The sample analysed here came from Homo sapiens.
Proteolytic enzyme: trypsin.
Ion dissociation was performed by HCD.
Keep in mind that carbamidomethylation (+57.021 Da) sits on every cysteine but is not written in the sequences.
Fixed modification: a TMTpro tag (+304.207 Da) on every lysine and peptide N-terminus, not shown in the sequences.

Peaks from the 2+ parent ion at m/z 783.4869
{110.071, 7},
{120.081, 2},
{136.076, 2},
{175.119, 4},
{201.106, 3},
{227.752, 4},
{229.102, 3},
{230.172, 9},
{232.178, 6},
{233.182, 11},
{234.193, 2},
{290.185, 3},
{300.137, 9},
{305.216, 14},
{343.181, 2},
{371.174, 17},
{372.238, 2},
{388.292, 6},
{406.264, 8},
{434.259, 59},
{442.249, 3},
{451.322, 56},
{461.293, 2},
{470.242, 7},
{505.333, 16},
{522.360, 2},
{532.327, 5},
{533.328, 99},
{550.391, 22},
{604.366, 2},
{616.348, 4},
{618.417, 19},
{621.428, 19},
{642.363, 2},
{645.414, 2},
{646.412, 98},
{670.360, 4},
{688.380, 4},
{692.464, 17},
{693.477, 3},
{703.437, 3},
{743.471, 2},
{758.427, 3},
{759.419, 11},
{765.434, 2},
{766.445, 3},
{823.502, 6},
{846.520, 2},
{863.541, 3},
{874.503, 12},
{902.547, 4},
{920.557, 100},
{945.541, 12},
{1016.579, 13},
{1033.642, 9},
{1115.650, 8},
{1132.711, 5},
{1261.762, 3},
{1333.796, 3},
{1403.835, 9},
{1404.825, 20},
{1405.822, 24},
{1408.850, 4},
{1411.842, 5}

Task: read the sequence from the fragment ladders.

The precursor is at m/z 783.4869, its charge is 2+, and its neutral mass is 1564.959 Da.

Starting from water plus a proton (19.018), the y series reads from the C-terminus:
y1 451.322: +432.304 = K(+304.21)
y2 550.391: +99.069 = V
y3 621.428: +71.037 = A
y4 692.464: +71.036 = A
y5 823.502: +131.038 = M
y6 920.557: +97.055 = P
y7 1033.642: +113.085 = L/I
y8 1132.711: +99.069 = V
End of the y ladder to MH+: 433.26 = E with the terminal +304.21

b series read N-terminus first; origin at a proton (1.007):
b1 434.259: +433.252 = E with the terminal +304.21
b2 533.328: +99.069 = V
b3 646.412: +113.084 = L/I
b4 743.471: +97.059 = P
b5 874.503: +131.032 = M
b6 945.541: +71.038 = A
b7 1016.579: +71.038 = A
b8 1115.650: +99.071 = V
Subtract the last b ion from the whole peptide (MH+, less water): 432.31 = K(+304.21)

matched_peptide = EVIPMAAVK; calculated_mass = 1564.951 Da. Note that the steps do not separate L from I.

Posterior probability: 99%
What each peak is: [(201.11, "int PM-CO"), (229.10, "int PM"), (300.14, "int PMA"), (305.22, "intact tag"), (371.17, "int PMAA"), (406.26, "a1"), (434.26, "b1"), (451.32, "y1"), (470.24, "int PMAAV"), (505.33, "a2"), (533.33, "b2"), (550.39, "y2"), (618.42, "a3"), (621.43, "y3"), (646.41, "b3"), (692.46, "y4"), (743.47, "b4"), (823.50, "y5"), (874.50, "b5"), (920.56, "y6"), (945.54, "b6"), (1016.58, "b7"), (1033.64, "y7"), (1115.65, "b8"), (1132.71, "y8")]